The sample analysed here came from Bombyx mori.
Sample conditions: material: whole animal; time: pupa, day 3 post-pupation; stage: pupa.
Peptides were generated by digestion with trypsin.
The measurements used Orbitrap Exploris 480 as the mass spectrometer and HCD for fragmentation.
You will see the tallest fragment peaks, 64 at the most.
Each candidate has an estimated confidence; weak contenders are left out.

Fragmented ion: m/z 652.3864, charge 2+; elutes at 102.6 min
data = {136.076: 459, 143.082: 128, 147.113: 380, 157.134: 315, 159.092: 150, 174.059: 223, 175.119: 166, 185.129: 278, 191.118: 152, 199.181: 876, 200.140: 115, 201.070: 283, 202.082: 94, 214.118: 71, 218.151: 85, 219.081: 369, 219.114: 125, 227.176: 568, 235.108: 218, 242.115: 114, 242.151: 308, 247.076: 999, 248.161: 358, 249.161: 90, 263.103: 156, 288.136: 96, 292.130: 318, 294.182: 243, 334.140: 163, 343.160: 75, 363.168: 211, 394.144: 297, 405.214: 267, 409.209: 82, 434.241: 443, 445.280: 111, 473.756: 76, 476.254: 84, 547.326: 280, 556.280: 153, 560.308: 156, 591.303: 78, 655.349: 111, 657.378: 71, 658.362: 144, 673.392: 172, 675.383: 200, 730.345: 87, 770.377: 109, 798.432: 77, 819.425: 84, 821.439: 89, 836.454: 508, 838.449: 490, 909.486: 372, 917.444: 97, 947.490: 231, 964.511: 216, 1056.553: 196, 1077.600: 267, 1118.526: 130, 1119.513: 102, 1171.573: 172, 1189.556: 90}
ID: LIIQYIDNLAK - 99%
Elemental formula: C61H102N14O17
Calculated monoisotopic mass: 1302.7547 Da
Share of listed intensity explained: 33%
Backbone bonds with an ion: 8 of 10
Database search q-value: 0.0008
Order not shown by the fragments: N8-L9
Annotated peaks: imm. Y = 136.076, y(1) = 147.113, a(2) = 199.181, y(2)-H2O = 200.140, y(2) = 218.151, b(2) = 227.176, int. IDN = 343.160, int. IQY = 405.214, y(4) = 445.280, y(8)-H2O^2 = 473.756, y(5) = 560.308, y(6) = 673.392, y(7)-NH3 = 819.425, y(7) = 836.454, y(8)-NH3 = 947.490, y(8) = 964.511, y(9) = 1077.600